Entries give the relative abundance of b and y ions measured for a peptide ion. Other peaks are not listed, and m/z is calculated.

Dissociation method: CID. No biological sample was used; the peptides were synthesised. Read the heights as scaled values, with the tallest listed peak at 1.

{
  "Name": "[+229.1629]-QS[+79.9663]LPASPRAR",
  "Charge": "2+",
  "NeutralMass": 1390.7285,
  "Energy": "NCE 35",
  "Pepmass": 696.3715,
  "mz": [246.1561, 358.2288, 402.2572, 499.3099, 525.2272, 586.3420, 609.3157, 638.3112, 657.3791, 754.4318, 806.4011, 867.5159, 1034.5143, 1146.5870, 1217.6241],
  "intensity": [0.01, 0.13, 0.02, 0.19, 0.03, 0.06, 0.03, 1.00, 0.08, 0.33, 0.04, 0.11, 0.08, 0.02, 0.05],
  "annotation": ["y2", "b1", "y3", "y4", "b2", "y5", "b9++", "b3", "y6", "y7", "b5", "y8", "y9", "b8", "b9"]
}

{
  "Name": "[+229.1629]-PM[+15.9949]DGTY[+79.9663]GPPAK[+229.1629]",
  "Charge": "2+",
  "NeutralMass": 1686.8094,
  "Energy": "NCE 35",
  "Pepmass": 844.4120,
  "mz": [327.2230, 376.2757, 447.3128, 471.2384, 474.2584, 544.3656, 589.2853, 607.7864, 641.4184, 646.3068, 681.3041, 698.4398, 747.3544, 941.4695, 990.3841, 1042.5172, 1047.4056, 1099.5387, 1144.4584, 1214.5656, 1241.5111, 1312.5482, 1361.6010],
  "intensity": [0.01, 0.27, 0.06, 0.02, 0.06, 0.03, 0.81, 0.02, 0.14, 0.05, 0.05, 0.14, 0.06, 0.07, 0.04, 0.04, 0.07, 1.00, 0.03, 0.04, 0.01, 0.11, 0.03],
  "annotation": ["b1", "y1", "y2", "y6++", "b2", "y3", "b3", "y9++", "y4", "b4", "y10++", "y5", "b5", "y6", "b6", "y7", "b7", "y8", "b8", "y9", "b9", "b10", "y10"]
}

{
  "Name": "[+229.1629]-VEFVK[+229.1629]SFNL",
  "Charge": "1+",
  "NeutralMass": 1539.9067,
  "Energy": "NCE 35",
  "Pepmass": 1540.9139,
  "mz": [458.2812, 605.3496, 704.4180, 837.5032, 936.5716, 1061.6759, 1083.6400, 1148.7080, 1212.6826, 1295.7764, 1409.8193],
  "intensity": [0.05, 0.16, 0.24, 0.26, 0.14, 1.00, 0.29, 0.42, 0.35, 0.41, 1.00],
  "annotation": ["b2", "b3", "b4", "y5", "y6", "b5", "y7", "b6", "y8", "b7", "b8"]
}